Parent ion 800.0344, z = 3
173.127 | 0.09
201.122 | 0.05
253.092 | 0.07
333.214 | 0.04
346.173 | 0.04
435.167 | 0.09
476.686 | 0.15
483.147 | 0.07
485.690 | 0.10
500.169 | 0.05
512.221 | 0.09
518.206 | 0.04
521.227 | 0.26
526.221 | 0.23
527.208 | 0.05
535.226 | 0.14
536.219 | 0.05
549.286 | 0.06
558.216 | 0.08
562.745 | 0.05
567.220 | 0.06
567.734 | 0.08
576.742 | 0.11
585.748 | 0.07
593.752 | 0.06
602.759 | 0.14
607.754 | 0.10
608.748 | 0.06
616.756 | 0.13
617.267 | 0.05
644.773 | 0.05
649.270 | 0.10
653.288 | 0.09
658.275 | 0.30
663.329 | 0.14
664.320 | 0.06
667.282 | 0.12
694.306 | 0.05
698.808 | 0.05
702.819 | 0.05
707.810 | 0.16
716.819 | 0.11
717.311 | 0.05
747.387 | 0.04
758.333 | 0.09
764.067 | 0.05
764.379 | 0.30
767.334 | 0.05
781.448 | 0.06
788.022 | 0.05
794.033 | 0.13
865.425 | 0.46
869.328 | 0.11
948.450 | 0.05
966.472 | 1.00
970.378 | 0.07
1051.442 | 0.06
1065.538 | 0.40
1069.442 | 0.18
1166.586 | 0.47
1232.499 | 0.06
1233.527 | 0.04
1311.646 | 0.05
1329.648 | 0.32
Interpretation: HDDDKEETVYTVTTTNTDSVK (confidence 99%)
Elemental formula: C99H156N26O43
Matched intensity: 74%
Bonds covered: 13 of 20
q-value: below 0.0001
Source protein: Cell wall-binding repeat protein (CLOSTASPAR_06705, C0DBP8)
Order taken from the database: H1-D2, K5-E7, T17-D18, S19-K21
Peak assignments:
| m/z | ion |
|---|---|
| 966.472 | y9+ |
| 1166.586 | y11+ |
| 865.425 | y8+ |
| 1065.538 | y10+ |
| 1329.648 | y12+ |
| 658.275 | b11-H2O++ |
| 764.379 | y7+ |
| 526.221 | b9-H2O++ |
| 1069.442 | b9+ |
| 707.810 | b12-H2O++ |
| 476.686 | b8-H2O++ |
| 663.329 | y6+ |
| 535.226 | b9++ |
| 616.756 | b10++ |
| 794.033 | prec-H2O+++ |
| 667.282 | b11++ |
| 869.328 | b7+ |
| 716.819 | b12++ |
| 607.754 | b10-H2O++ |
| 485.690 | b8++ |
| 758.333 | b13-H2O++ |
| 173.127 | int(TV-CO) |
| 435.167 | b7++ |
| 253.092 | b2+ |
| 483.147 | b4+ |
| 970.378 | b8+ |
| 1232.499 | b10+ |
| 549.286 | y5+ |
| 1051.442 | b9-H2O+ |
| 948.450 | y9-H2O+ |
| 1311.646 | y12-H2O+ |
| 767.334 | b13++ |
| 201.122 | int(TV) |
| 333.214 | y3+ |

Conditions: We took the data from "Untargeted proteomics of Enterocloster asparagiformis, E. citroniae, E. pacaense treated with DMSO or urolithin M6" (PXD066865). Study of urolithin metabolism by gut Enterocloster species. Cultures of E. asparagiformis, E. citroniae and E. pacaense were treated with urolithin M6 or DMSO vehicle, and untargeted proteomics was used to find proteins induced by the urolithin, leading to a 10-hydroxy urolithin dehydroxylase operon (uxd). Conditions of this sample: material: cell lysate; treatment: vehicle (DMSO); time: 4 h. The proteins were cleaved with trypsin. Acquired on Orbitrap Fusion.